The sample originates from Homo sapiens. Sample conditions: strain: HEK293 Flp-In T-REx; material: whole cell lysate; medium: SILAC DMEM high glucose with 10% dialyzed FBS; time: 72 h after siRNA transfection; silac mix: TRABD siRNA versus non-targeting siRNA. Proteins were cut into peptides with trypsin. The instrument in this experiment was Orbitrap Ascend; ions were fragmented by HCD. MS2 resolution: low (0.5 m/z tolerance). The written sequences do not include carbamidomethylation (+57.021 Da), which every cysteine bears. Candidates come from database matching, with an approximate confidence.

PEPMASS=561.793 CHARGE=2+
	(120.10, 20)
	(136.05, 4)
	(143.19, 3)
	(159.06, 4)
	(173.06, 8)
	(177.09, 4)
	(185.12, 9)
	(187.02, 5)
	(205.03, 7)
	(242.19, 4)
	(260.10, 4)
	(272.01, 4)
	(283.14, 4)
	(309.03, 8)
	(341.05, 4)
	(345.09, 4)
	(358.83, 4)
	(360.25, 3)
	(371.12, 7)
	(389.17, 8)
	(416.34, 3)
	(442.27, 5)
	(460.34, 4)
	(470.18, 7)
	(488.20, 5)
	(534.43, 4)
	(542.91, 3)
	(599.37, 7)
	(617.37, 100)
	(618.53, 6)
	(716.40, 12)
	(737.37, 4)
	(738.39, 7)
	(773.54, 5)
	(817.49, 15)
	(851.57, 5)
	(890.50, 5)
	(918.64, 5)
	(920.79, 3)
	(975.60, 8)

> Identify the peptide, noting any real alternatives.
FGTTVPFTSR(+10) 99%

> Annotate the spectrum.
a2+ 177.09, y1+ 185.12, b2+ 205.03, y6++ 358.83, b4-H2O+ 389.17, y5-H2O+ 599.37, y5+ 617.37, y5+ isotope 618.53, y6+ 716.40, y7+ 817.49, b8+ 851.57, y8+ 918.64, y9+ 975.60

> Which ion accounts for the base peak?
The peak at m/z 617.37 is assigned to y5+, which represents the last 5 residues (PFTSR), charge 1+.

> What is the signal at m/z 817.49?
Peak at m/z 817.49, assigned y7+: the last 7 residues (TVPFTSR), charge 1+.

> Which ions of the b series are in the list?
b2 and b8.

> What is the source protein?
Protein PALS2 (PALS2, Q9NZW5), residues 366 to 375.